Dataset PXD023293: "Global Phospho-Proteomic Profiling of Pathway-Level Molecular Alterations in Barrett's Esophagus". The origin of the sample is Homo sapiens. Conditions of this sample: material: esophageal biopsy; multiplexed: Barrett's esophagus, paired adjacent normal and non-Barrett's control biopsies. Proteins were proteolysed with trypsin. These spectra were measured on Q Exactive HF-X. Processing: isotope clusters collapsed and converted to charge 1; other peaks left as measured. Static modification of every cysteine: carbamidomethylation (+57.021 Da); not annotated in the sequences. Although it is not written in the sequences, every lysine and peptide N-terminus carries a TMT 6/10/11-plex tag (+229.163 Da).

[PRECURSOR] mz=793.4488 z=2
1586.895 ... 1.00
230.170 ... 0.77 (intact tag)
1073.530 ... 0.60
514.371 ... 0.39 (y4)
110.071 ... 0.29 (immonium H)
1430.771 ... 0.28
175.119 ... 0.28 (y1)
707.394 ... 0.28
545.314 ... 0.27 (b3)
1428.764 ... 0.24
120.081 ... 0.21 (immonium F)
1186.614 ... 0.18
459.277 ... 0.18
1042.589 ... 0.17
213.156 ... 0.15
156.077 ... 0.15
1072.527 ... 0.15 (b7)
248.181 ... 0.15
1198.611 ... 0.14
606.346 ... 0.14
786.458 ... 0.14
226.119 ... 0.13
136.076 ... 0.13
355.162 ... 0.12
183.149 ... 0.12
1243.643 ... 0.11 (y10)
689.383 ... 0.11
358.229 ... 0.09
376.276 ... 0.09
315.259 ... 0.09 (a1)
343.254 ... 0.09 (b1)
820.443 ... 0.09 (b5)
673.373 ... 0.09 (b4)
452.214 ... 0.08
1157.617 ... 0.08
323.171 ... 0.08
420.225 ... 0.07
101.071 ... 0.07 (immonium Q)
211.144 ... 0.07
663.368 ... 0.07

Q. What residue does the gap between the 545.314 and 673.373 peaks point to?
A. The residue mass of glutamine (Q) is 128.059, which matches the gap of 128.059.

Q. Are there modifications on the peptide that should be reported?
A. No, none.

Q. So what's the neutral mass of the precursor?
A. The neutral mass is 1584.883 Da, from (m/z − 1.00728) × 2.

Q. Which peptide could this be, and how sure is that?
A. LSDQFHDILIR (confidence 99%)

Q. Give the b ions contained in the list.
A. b1, b3, b4, b5 and b7.

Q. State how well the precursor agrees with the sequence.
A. The error is +0.2 ppm, given a calculated m/z of 793.4486.

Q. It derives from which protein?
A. Programmed cell death protein 6 (PDCD6, O75340), residues 126 to 136.